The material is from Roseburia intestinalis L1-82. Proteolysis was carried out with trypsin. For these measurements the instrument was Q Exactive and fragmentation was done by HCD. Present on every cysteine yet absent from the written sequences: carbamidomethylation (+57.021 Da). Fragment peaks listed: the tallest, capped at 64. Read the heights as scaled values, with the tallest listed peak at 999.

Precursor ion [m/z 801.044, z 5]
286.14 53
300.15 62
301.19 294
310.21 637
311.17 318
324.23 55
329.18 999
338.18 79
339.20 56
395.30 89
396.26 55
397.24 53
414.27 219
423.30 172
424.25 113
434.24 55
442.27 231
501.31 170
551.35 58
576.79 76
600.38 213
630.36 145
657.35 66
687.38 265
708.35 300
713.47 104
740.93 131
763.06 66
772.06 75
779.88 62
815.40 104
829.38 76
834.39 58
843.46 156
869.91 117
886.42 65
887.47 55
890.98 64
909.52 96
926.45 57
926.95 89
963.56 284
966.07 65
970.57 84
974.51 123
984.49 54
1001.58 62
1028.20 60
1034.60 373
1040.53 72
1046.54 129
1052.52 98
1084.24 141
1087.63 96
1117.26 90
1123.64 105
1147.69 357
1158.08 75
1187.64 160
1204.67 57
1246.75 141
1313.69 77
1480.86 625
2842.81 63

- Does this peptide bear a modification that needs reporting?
  None.

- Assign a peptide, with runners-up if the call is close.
  SLGAIPLVLGYEQHDYATAAISHLPHVIAYSLVNLVR
Match probability: 99%

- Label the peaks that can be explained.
  501.31 = y4, 600.38 = y5, 713.47 = y6, 963.56 = y8, 1034.60 = y9, 1147.69 = y10, 1246.75 = y11, 1480.86 = y13, 740.93 = y13^2, 909.52 = y16^2, 966.07 = y17^2, 1001.58 = y18^2, 1087.63 = y20^2, 1204.67 = y22^2, 1046.54 = y28^3, 1084.24 = y29^3, 1117.26 = y30^3, 329.18 = b4, 442.27 = b5, 311.17 = b4-18, 424.25 = b5-18, 301.19 = a4, 414.27 = a5, 310.21 = int(PLV), 324.23 = int(IPL), 338.18 = int(ISH), 339.20 = int(GAIP), 423.30 = int(IPLV)